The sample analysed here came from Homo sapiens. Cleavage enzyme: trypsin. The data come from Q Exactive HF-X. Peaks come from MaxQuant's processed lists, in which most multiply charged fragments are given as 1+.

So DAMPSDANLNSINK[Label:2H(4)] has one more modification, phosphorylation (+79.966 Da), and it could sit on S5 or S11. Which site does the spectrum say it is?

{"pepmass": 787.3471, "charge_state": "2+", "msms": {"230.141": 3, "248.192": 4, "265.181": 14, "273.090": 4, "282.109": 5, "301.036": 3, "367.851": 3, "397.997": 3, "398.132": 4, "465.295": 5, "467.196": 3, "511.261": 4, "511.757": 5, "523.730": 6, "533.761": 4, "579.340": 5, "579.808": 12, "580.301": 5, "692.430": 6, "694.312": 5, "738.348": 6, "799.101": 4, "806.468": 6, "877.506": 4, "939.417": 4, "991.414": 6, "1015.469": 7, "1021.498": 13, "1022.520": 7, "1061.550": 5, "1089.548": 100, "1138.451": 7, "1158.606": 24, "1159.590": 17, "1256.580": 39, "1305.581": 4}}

Placement on S5 fits y5 at 579.340, y6 at 692.430 and y7 at 806.468; placement on S11 does not. The modification is placed on S5, which gives DAMPS[Phospho]DANLNSINK[Label:2H(4)].

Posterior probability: 99%
Interpreted peaks: 265.181 y2; 465.295 y4; 579.340 y5; 579.808 y11-H3PO4(2+); 692.430 y6; 694.312 y12(2+); 806.468 y7; 877.506 y8; 1061.550 y10-H3PO4; 1158.606 y11-H3PO4; 1256.580 y11